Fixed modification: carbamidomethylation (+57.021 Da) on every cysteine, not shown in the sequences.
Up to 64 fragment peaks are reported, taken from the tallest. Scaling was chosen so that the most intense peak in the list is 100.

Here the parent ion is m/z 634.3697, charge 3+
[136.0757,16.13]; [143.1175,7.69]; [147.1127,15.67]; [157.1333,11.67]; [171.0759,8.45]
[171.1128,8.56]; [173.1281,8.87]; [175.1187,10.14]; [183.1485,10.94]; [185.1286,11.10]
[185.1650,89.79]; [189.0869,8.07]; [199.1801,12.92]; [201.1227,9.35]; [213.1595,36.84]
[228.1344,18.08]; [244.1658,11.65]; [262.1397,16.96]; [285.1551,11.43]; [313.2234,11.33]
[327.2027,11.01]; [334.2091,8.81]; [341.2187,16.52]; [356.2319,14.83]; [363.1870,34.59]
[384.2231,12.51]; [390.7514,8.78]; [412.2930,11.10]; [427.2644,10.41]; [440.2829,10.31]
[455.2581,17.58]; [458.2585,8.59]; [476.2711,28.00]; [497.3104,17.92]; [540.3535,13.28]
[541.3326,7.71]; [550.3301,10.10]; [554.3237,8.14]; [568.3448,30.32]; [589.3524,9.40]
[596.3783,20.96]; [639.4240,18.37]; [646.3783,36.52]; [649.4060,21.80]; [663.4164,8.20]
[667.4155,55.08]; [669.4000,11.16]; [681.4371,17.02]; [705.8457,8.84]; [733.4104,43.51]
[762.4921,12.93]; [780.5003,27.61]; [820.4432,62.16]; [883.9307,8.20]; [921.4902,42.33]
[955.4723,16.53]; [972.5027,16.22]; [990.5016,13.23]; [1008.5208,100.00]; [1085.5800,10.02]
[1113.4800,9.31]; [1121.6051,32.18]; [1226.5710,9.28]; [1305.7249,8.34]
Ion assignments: int LG-CO 143.1175, y1 147.1127, int AI-CO 157.1333, int ST-H2O 171.0759, int LG 171.1128, int IS-CO 173.1281, int AI 185.1286, a2 185.1650, int ST 189.0869, int IS 201.1227, b2 213.1595, int LGG 228.1344, y2 262.1397, int GGLG 285.1551, b4 327.2027, int LGGL 341.2187, y3 363.1870, a5 412.2930, b5 440.2829, y4-H2O 458.2585, y4 476.2711, b6 497.3104, y5 589.3524, b7 596.3783, y6 646.3783, b8-H2O 649.4060, b8 667.4155, y7 733.4104, b9-H2O 762.4921, b9 780.5003, y8 820.4432, y9 921.4902, y10-H2O 990.5016, y10 1008.5208, y11 1121.6051, y13 1305.7249
Peptide call: VLGGLGVAIISTSSGLLTDK [99%]
Elemental formula: C84H149N21O28 | Error: -0.4 ppm | Intensity explained: 72% | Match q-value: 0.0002 | Species: Frankia alni | Precursor neutral mass: 1900.087 Da

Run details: Biological source: Frankia alni. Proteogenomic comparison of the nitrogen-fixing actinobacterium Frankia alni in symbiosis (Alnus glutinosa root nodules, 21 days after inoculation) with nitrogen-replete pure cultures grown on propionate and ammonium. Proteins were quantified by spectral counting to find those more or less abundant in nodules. The sample: strain: ACN14a. Digestion was done with trypsin. Run on Q Exactive HF.